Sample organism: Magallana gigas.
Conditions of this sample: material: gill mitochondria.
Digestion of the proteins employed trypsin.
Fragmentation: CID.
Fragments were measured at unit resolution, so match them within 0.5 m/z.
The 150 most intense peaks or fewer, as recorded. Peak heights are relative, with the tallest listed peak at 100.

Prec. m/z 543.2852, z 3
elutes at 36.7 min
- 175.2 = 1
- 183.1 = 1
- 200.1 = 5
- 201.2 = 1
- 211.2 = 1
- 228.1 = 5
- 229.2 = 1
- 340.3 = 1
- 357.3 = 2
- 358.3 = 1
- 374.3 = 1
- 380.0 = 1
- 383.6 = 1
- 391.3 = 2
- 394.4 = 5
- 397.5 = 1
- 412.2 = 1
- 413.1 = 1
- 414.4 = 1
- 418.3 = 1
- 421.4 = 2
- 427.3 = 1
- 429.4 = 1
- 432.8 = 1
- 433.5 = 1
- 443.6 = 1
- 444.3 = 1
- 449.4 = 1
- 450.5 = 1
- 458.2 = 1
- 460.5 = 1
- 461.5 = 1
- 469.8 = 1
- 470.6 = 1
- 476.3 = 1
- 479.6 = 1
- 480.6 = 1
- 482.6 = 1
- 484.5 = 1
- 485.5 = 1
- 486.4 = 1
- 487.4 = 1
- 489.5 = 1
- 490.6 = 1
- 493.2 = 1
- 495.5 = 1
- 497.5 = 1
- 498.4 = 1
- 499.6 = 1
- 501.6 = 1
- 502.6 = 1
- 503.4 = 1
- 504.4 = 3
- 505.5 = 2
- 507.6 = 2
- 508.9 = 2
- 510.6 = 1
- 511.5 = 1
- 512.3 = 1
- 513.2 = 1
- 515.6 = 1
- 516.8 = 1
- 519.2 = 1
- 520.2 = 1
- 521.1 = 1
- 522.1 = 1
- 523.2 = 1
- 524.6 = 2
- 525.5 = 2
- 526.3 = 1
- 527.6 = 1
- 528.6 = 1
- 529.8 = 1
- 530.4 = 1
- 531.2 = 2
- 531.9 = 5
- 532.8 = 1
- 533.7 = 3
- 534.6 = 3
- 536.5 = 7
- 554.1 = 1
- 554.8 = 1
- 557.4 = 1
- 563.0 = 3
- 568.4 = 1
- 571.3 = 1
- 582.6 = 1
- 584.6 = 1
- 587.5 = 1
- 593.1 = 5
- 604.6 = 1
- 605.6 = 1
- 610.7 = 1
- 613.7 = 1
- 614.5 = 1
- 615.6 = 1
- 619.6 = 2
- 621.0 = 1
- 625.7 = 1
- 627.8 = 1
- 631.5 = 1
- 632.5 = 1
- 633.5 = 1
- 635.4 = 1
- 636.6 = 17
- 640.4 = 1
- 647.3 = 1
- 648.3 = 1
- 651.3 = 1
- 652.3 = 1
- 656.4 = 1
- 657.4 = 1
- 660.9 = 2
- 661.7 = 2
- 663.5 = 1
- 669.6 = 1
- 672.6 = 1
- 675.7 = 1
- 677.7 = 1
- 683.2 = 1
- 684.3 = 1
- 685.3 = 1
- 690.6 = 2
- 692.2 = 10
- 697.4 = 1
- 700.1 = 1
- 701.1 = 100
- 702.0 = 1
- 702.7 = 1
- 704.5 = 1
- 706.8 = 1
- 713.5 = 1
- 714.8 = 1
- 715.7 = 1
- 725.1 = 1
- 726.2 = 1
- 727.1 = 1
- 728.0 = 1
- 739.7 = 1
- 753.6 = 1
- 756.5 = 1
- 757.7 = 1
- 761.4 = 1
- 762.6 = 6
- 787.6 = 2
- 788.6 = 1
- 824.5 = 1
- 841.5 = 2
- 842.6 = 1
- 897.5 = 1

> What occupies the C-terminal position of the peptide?
R = arginine.

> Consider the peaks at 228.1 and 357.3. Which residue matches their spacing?
Here the gap is 129.2, a match for glutamate (E) with its residue mass of 129.0.

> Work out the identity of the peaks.
y4: 504.4
y7: 787.6
y7(2+): 394.4
y9(2+): 536.5
y10(2+): 593.1
y11(2+): 636.6
y12(2+): 701.1
b2: 228.1
b3: 357.3
b10(2+): 563.0
y12-18(2+): 692.2
b3 iso1: 358.3
y7 iso1: 788.6

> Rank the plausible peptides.
NIESLRQPGEITDR
Estimated confidence: very strong

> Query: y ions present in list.
y4, y7, y9, y10, y11 and y12.